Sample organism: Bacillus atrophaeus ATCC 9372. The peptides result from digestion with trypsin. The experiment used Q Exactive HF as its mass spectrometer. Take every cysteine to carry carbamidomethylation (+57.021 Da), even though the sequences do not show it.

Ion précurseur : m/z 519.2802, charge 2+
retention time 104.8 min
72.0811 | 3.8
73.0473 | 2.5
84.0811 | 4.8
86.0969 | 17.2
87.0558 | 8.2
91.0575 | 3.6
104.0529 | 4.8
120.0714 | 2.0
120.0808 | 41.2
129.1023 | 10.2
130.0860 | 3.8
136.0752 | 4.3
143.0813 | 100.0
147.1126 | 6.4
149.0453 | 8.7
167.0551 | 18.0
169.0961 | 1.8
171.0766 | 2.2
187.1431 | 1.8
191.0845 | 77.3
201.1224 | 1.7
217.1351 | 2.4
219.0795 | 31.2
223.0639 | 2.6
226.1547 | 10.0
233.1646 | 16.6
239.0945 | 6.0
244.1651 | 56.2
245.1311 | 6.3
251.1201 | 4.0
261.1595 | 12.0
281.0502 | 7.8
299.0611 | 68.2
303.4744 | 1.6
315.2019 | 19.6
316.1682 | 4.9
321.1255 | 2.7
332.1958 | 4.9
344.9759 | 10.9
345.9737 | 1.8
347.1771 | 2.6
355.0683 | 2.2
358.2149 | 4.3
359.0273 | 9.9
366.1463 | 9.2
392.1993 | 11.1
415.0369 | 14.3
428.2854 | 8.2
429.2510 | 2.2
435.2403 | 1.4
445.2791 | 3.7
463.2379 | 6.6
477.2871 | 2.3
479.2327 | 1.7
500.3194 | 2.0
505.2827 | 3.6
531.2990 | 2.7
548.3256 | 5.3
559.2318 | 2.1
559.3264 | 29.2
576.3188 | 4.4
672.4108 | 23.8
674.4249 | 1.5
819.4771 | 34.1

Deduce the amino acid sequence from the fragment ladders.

The precursor has m/z 519.2802 and charge 2+, which gives a neutral mass of 1036.546 Da.

y series | from C-terminus | start H2O + H+ (19.018):
y1 147.1126: +128.0948 = K
y2 244.1651: +97.0525 = P
y3 315.2019: +71.0368 = A
y4 428.2854: +113.0835 = L/I
y5 559.3264: +131.0410 = M
y6 672.4108: +113.0844 = L/I
y7 819.4771: +147.0663 = F
Between the last y ion and the whole peptide (MH+): 218.08 = possibly A + M(+15.99), or M + S

With a proton (1.007) as the starting point, the b ladder from the N-terminus reads:
b2 219.0795: +218.0722 = possibly A + M(+15.99), or M + S
b3 366.1463: +147.0668 = F
b4 479.2327: +113.0864 = L/I

Reading, N- to C-terminus: [218.0722 Da]FLMLAPK (unresolved stretches are given as masses). Read L as L or I.

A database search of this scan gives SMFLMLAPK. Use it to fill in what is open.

SM accounts for the 218.0722 gap (calc. 218.073).
The peptide's calculated mass is 1036.545 Da.

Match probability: 0.99
Explained peaks: 191.0845 -> a2, 244.1651 -> y2, 120.0808 -> immonium F, 819.4771 -> y7, 219.0795 -> b2, 559.3264 -> y5, 672.4108 -> y6, 315.2019 -> y3, 86.0969 -> immonium L/I, 233.1646 -> int. FL-28, 261.1595 -> int. FL, 392.1993 -> int. MFL, 129.1023 -> y1-18, 226.1547 -> y2-18, 366.1463 -> b3, 428.2854 -> y4, 147.1126 -> y1, 245.1311 -> int. LM, 316.1682 -> int. MLA, 84.0811 -> immonium K-17, 104.0529 -> immonium M, 358.2149 -> int. LML, 130.0860 -> y1-17, 505.2827 -> int. FLML, 217.1351 -> int. LM-28, 429.2510 -> int. LMLA, 169.0961 -> int. AP, 479.2327 -> b4